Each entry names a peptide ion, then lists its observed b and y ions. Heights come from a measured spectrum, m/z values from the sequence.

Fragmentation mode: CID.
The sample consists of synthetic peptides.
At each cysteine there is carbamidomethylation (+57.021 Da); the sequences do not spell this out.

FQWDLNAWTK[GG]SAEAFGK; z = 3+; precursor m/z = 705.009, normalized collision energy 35
276.134=8 <b2>
351.203=1 <y3>
422.240=2 <y4>
462.214=1 <b3>
476.248=1 <y8^2+>
526.772=3 <y9^2+>
551.282=2 <y5>
619.812=4 <y10^2+>
622.320=2 <y6>
655.330=1 <y11^2+>
690.325=1 <b5>
709.352=1 <y7>
768.894=2 <y13^2+>
826.407=9 <y14^2+>
875.405=1 <b7>
919.447=100 <y15^2+>
951.489=1 <y8>
983.958=1 <b16^2+>
1052.537=2 <y9>

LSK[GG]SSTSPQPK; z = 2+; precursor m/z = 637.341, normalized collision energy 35
244.166=18 <y2>
372.224=2 <y3>
443.261=29 <b3>
469.277=27 <y4>
515.762=2 <b9^2+>
530.293=13 <b4>
537.283=100 <y9^2+>
556.309=25 <y5>
564.288=2 <b10^2+>
580.799=58 <y10^2+>
617.325=14 <b5>
657.357=10 <y6>
718.373=8 <b6>
744.389=30 <y7>
805.405=15 <b7>
831.421=71 <y8>
902.458=2 <b8>
1030.516=20 <b9>
1073.559=4 <y9>

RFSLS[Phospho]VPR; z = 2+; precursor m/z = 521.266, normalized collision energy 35
175.119=11 <y1>
272.172=100 <y2>
304.177=31 <b2>
371.240=29 <y3>
391.209=2 <b3>
443.215=4 <y7^2+>
504.293=3 <b4>
671.291=7 <b5>
738.355=15 <y6>
770.360=18 <b6>
867.412=1 <b7>
885.423=4 <y7>

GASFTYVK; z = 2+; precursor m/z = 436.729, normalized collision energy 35
129.066=5 <b2>
147.113=15 <y1>
216.098=39 <b3>
246.181=8 <y2>
329.184=2 <y5^2+>
363.166=21 <b4>
372.700=3 <y6^2+>
408.219=41 <y7^2+>
409.245=36 <y3>
464.214=5 <b5>
510.292=58 <y4>
627.277=5 <b6>
657.361=100 <y5>
726.346=21 <b7>
744.393=3 <y6>

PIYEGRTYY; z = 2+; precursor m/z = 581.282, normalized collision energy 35
182.081=12 <y1>
211.144=17 <b2>
345.145=4 <y2>
358.690=1 <b6^2+>
374.207=7 <b3>
394.682=1 <y6^2+>
409.214=6 <b7^2+>
446.192=3 <y3>
476.214=21 <y7^2+>
490.745=42 <b8^2+>
503.250=11 <b4>
532.756=2 <y8^2+>
560.271=8 <b5>
602.293=3 <y4>
659.315=21 <y5>
716.373=4 <b6>
788.357=22 <y6>
817.420=7 <b7>
951.421=100 <y7>
980.484=14 <b8>
1064.505=5 <y8>

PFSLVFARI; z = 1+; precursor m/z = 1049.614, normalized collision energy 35
332.160=9 <b3>
359.240=2 <y3>
445.245=13 <b4>
506.309=3 <y4>
544.313=26 <b5>
605.377=9 <y5>
691.381=17 <b6>
718.461=3 <y6>
762.419=16 <b7>
805.493=10 <y7>
918.520=100 <b8>
952.561=3 <y8>

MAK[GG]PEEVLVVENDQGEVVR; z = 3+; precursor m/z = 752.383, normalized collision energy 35
251.653=1 <y4^2+>
274.187=18 <y2>
280.164=1 <y5^2+>
344.193=3 <y6^2+>
373.256=37 <y3>
400.684=3 <b6^2+>
401.706=2 <y7^2+>
445.223=33 <b3>
450.218=3 <b7^2+>
458.728=5 <y8^2+>
502.298=19 <y4>
506.760=20 <b8^2+>
523.249=10 <y9^2+>
542.276=11 <b4>
556.294=58 <b9^2+>
559.320=34 <y5>
572.783=28 <y10^2+>
605.829=31 <b10^2+>
622.318=10 <y11^2+>
670.350=50 <b11^2+>
671.318=18 <b5>
678.859=24 <y12^2+>
687.378=24 <y6>
727.371=27 <b12^2+>
728.394=12 <y13^2+>
784.885=16 <b13^2+>
792.915=6 <y14^2+>
800.361=7 <b6>
802.405=23 <y7>
848.914=10 <b14^2+>
857.436=3 <y15^2+>
877.425=22 <b15^2+>
899.429=27 <b7>
905.963=17 <y16^2+>
916.448=44 <y8>
941.946=100 <b16^2+>
991.480=44 <b17^2+>
1012.513=20 <b8>
1027.032=13 <y17^2+>
1041.015=100 <b18^2+>
1045.491=32 <y9>
1062.550=4 <y18^2+>
1111.582=28 <b9>
1144.559=17 <y10>
1210.650=14 <b10>
1243.628=5 <y11>
1339.693=5 <b11>
1356.712=2 <y12>

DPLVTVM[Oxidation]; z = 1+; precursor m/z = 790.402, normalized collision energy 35
265.122=4 <y2>
326.171=20 <b3>
366.169=35 <y3>
425.239=40 <b4>
465.238=16 <y4>
526.287=49 <b5>
578.322=4 <y5>
625.356=100 <b6>
675.375=4 <y6>

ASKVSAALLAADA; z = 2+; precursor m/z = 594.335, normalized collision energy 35
205.082=15 <y2>
272.658=2 <b6^2+>
276.119=9 <y3>
287.171=4 <b3>
347.156=20 <y4>
386.240=9 <b4>
421.261=16 <b9^2+>
456.779=43 <b10^2+>
460.240=37 <y5>
473.272=13 <b5>
492.298=28 <b11^2+>
515.301=1 <y11^2+>
544.309=20 <b6>
549.811=100 <b12^2+>
558.817=4 <y12^2+>
573.324=24 <y6>
615.346=27 <b7>
644.361=10 <y7>
715.398=8 <y8>
728.430=62 <b8>
802.430=6 <y9>
841.514=68 <b9>
901.499=7 <y10>
912.551=32 <b10>
983.588=32 <b11>
1029.594=2 <y11>

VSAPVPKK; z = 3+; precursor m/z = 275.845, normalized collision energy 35
147.113=3 <y1>
187.108=10 <b2>
258.145=12 <b3>
284.694=27 <y5^2+>
320.213=40 <y6^2+>
355.198=10 <b4>
363.729=100 <y7^2+>
372.261=12 <y3>
568.382=1 <y5>

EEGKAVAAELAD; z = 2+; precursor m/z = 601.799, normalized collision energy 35
205.082=12 <y2>
259.092=2 <b2>
318.166=15 <y3>
343.179=2 <b7^2+>
443.219=6 <b9^2+>
444.209=6 <b4>
447.209=37 <y4>
499.761=59 <b10^2+>
515.246=5 <b5>
518.246=26 <y5>
535.280=100 <b11^2+>
537.277=4 <y11^2+>
589.283=30 <y6>
614.314=18 <b6>
685.352=15 <b7>
688.351=5 <y7>
756.389=26 <b8>
759.388=3 <y8>
885.431=23 <b9>
887.483=1 <y9>
944.505=8 <y10>
998.515=24 <b10>
1069.552=1 <b11>

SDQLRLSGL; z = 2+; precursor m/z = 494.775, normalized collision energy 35
189.123=47 <y2>
203.066=14 <b2>
276.155=28 <y3>
329.716=1 <y6^2+>
331.125=22 <b3>
357.201=1 <b6^2+>
389.239=34 <y4>
393.745=62 <y7^2+>
400.717=11 <b7^2+>
429.227=23 <b8^2+>
444.209=24 <b4>
451.259=5 <y8^2+>
545.341=71 <y5>
600.310=52 <b5>
658.425=50 <y6>
713.394=59 <b6>
786.483=32 <y7>
800.426=100 <b7>
857.448=29 <b8>

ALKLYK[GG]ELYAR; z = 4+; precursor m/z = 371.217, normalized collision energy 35
157.115=17 <b3^2+>
175.119=5 <y1>
185.128=13 <b2>
205.113=17 <y3^2+>
246.156=48 <y2>
261.655=6 <y4^2+>
277.841=4 <b6^3+>
295.189=2 <b5^2+>
313.223=2 <b3>
320.855=17 <b7^3+>
326.177=2 <y5^2+>
352.854=33 <y7^3+>
358.550=65 <b8^3+>
390.549=1 <y8^3+>
409.219=100 <y3>
412.904=17 <b9^3+>
416.258=4 <b6^2+>
426.307=3 <b4>
433.247=53 <y9^3+>
436.583=3 <b10^3+>
447.246=9 <y6^2+>
470.942=21 <y10^3+>
480.779=17 <b7^2+>
522.303=11 <y4>
528.777=4 <y7^2+>
537.321=8 <b8^2+>
585.319=2 <y8^2+>
589.371=8 <b5>
649.367=1 <y9^2+>
651.346=2 <y5>

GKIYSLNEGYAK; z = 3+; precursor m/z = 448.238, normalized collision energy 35
147.113=20 <y1>
186.124=14 <b2>
218.150=14 <y2>
219.621=3 <y4^2+>
275.155=10 <b5^2+>
284.142=6 <y5^2+>
299.208=8 <b3>
331.697=80 <b6^2+>
341.164=100 <y6^2+>
381.213=31 <y3>
388.719=53 <b7^2+>
397.706=14 <y7^2+>
438.235=89 <y4>
441.222=64 <y8^2+>
453.240=1 <b8^2+>
462.271=51 <b4>
481.751=7 <b9^2+>
522.753=23 <y9^2+>
549.303=52 <b5>
563.282=3 <b10^2+>
567.277=57 <y5>
579.295=28 <y10^2+>
598.801=5 <b11^2+>
662.387=40 <b6>
681.320=85 <y6>
776.430=6 <b7>
794.404=2 <y7>